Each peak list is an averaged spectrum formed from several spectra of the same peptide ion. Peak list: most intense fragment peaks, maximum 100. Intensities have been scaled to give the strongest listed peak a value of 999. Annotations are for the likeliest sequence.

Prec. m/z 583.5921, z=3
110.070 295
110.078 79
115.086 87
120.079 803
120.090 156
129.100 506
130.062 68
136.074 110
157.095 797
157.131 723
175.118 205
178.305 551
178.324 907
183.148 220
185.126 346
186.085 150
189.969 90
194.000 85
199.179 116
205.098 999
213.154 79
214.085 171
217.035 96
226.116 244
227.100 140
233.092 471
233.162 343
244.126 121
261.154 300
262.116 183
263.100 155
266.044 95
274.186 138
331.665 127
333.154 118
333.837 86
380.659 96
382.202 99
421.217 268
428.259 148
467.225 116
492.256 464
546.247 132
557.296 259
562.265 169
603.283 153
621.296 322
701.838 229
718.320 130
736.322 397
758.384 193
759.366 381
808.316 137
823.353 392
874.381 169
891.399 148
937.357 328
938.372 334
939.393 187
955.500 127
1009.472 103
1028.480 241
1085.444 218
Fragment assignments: {"175.12": "y1+", "274.19": "y2+", "421.22": "y3+", "492.26": "y4+", "621.30": "y5+", "736.32": "y6+", "823.35": "y7+", "938.37": "y8+", "1085.44": "y9+", "185.13": "b2+", "428.26": "y4-CH4SO+", "557.30": "y5-CH4SO+", "603.28": "y5-H2O+", "718.32": "y6-H2O+", "759.37": "y7-CH4SO+", "874.38": "y8-CH4SO+", "157.13": "a2+", "333.15": "ANF internal", "120.08": "imm. F"}
Matches:
  ALANFM[Oxidation]FDSDEAM[Oxidation]VR [0.99]
Modified residues: oxidation on M6 and oxidation on M13; Theoretical neutral mass: 1747.7546 Da; Intensity explained: 37%; Species: Escherichia coli; Order taken from the database: A1-L2, A3-M6

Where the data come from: Sample source (organism): Escherichia coli. Ions fragmented via HCD.